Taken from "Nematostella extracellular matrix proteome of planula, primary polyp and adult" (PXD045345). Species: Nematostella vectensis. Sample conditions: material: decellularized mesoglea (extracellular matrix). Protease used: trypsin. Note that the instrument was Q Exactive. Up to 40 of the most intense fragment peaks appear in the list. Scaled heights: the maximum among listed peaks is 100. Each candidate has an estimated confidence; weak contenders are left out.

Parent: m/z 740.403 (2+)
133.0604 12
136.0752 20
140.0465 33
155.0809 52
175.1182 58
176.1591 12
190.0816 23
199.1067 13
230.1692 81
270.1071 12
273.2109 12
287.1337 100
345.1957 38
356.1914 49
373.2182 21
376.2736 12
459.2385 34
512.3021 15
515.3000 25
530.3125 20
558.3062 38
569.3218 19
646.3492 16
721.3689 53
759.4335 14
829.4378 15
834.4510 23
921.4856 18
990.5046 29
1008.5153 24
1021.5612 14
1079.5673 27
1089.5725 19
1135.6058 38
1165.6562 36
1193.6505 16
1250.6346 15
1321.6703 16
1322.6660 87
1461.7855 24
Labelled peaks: 175.12 = y_1+ +R; 373.22 = y_3+ +PT; 646.35 = y_6+ +SSV; 759.43 = y_7+ +L; 1021.56 = y_9+ +VY; 1135.61 = y_10+ +N; 345.20 = b_1+ +(tmt)-D; 459.24 = b_2+ +N; 558.31 = b_3+ +V; 721.37 = b_4+ +Y; 834.45 = b_5+ +L; 921.49 = b_6+ +S; 1008.52 = b_7+ +S; 356.19 = y_3-NH3+; 990.50 = b_7-H2O+; 1089.57 = b_8-H2O+; 530.31 = a_3+; 199.11 = internal-PT; 136.08 = imm Y; 230.17 = intact tag
Putative IDs:
1) (tmt)-DNVYLSSVPTR	0.99
Modifications: a TMT 6/10/11-plex tag on the N-terminus; Molecular formula: C62[13C]4H107N16[15N]O21; Calculated mass: 1478.7932 Da; Share of listed intensity explained: 52%; Cleavages seen: 9 of 10; Protein: 3-keto-disaccharide hydrolase domain-containing protein (NEMVEDRAFT_v1g246689, A7SQ30); Location: 527-537; Order taken from the database: P9-T10